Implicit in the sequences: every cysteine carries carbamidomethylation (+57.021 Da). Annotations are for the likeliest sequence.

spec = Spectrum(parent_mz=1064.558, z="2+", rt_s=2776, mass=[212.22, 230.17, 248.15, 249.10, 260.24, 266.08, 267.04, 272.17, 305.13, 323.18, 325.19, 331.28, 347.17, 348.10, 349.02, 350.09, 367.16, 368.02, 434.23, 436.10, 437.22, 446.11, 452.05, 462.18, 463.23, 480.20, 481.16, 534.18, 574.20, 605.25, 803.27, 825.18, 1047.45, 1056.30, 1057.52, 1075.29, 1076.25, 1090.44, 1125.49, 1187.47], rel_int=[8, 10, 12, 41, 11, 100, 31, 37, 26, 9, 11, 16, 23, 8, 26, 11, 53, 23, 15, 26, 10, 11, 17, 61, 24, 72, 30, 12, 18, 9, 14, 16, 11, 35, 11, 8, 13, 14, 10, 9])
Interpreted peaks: 260.24 y2, 347.17 y3, 446.11 y4, 574.20 y5, 803.27 y7, 1090.44 y10, 825.18 y16 2+, 266.08 b2, 367.16 b3, 480.20 b4, 1125.49 b11, 248.15 b2-H2O, 249.10 b2-NH3, 349.02 b3-H2O, 462.18 b4-H2O, 481.16 b4 isotope
Candidate: HQTIPGISGFSSLNDQVSLK
Match probability: 50%
Close rivals: HQTIPGISGFSSLNDQVSIK [50%]
I/L variants: identical fragment masses.
Neutral mass: 2127.101 Da

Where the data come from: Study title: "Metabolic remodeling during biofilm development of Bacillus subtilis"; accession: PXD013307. Derived from Bacillus subtilis subsp. subtilis NCIB 3610 = ATCC 6051 = DSM 10. The sample: strain: NCIB 3610; material: pellicle biofilm cells; time: 28 h. Protease used: trypsin. MS2 fragmentation method: HCD. Fragment m/z values are accurate only to about 0.5.